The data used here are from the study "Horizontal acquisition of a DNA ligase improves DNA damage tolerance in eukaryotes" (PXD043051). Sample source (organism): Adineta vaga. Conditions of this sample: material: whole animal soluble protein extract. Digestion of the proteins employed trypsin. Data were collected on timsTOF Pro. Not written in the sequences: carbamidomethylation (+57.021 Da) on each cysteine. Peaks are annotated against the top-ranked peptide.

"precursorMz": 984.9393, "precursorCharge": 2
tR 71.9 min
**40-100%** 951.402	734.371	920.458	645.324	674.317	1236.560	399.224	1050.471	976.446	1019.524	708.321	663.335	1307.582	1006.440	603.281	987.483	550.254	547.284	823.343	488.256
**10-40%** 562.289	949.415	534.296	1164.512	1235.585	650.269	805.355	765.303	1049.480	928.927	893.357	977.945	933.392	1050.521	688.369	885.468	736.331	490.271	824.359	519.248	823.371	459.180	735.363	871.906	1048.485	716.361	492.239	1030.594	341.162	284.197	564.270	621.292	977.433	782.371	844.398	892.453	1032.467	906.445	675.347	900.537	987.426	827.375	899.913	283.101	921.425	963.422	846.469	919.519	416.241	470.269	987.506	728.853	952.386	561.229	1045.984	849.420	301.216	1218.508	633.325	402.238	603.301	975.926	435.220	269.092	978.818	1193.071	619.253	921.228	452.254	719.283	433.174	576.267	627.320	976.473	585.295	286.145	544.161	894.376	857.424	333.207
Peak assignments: 650.269: y4; 765.303: y5; 893.357: y6; 1006.440: y7; 1164.512: y9; 488.256: b4; 603.281: b5; 674.317: b6; 805.355: b7; 963.422: b9; 975.926: p-H2O 2+
ID: MKIDDAMSAIQDEWCR - highly likely, 90%
Modified residues: only the fixed ones
Theoretical neutral mass: 1967.8540 Da
Precursor error: +5.1 ppm
Backbone bonds with an ion: 8 of 15
Order taken from the database: M1-D4, S8-A9, E13-R16